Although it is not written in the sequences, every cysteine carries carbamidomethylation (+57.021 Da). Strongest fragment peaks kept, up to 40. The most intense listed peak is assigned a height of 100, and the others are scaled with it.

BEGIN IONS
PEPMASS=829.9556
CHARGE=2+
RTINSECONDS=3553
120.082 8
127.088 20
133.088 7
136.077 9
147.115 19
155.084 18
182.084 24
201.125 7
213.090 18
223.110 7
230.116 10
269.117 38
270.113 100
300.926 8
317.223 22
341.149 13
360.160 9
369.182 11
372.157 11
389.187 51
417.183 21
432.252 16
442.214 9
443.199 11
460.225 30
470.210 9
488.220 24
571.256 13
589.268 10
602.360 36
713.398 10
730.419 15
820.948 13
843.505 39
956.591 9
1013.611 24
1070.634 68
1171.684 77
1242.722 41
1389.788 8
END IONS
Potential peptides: {"GPDFATGGILQGLDGIK": "99%"}
Modified residues: none | Formula: C74H119N19O24 | Theoretical neutral mass: 1657.8675 Da | Error: +17.5 ppm | Share of listed intensity explained: 83% | Bond coverage: 13 of 16 | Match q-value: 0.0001 | Neutral mass: 1657.897 Da | Order taken from the database: G1-P2, G12-L13, G15-I16
Explained peaks: {"147.115": "y1", "317.223": "y3", "432.252": "y4", "602.360": "y6", "730.419": "y7", "843.505": "y8", "956.591": "y9", "1013.611": "y10", "1070.634": "y11", "1171.684": "y12", "1242.722": "y13", "1389.788": "y14", "155.084": "b2", "270.113": "b3", "417.183": "b4", "488.220": "b5", "589.268": "b6", "713.398": "y7-NH3", "470.210": "b5-H2O", "571.256": "b6-H2O", "127.088": "a2", "389.187": "a4", "460.225": "a5", "820.948": "precursor-H2O++", "213.090": "int(PD)", "230.116": "int(ATG)", "360.160": "int(PDF)", "120.082": "imm(F)"}

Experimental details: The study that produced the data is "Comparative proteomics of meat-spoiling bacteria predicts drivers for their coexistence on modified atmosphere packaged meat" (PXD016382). The sample: material: bacterial cells; medium: meat simulation medium; time: exponential growth phase. The proteins were cleaved with trypsin. Note that the data were acquired on Q Exactive HF-X with HCD fragmentation.